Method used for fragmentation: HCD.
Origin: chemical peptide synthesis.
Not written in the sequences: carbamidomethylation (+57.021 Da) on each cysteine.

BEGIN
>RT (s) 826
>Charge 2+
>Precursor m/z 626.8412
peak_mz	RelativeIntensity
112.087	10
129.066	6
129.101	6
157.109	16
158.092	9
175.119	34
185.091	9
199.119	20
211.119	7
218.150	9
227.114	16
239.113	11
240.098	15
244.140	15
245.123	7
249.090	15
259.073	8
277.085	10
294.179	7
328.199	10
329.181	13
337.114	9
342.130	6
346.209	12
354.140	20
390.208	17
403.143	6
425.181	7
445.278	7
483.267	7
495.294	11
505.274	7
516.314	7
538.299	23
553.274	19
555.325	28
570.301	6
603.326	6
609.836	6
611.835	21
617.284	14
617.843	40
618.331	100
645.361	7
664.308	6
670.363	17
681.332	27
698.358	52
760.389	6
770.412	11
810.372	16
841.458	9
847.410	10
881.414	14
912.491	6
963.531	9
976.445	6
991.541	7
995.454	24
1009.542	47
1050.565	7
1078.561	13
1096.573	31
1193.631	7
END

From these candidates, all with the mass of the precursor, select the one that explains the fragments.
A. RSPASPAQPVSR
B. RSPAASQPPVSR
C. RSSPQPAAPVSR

It is B, RSPAASQPPVSR. Ion types: b and y; matched: 10 for A, 14 for B and 7 for C.

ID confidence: 99%
Ions assigned: 175.119 (y1), 555.325 (y5), 770.412 (y7), 841.458 (y8), 912.491 (y9), 1009.542 (y10), 505.274 (y10²⁺), 1096.573 (y11), 244.140 (b2), 483.267 (b5), 570.301 (b6), 698.358 (b7), 991.541 (b10), 1078.561 (b11), 157.109 (y1-H2O), 158.092 (y1-NH3), 245.123 (y2-NH3), 538.299 (y5-NH3), 227.114 (b2-NH3), 553.274 (b6-NH3), 681.332 (b7-NH3), 670.363 (a7), 963.531 (a10), 1050.565 (a11), 617.843 (precursor-H2O²⁺), 618.331 (precursor-NH3²⁺), 185.091 (int SP), 294.179 (int PPV), 112.087 (imm R-NH3)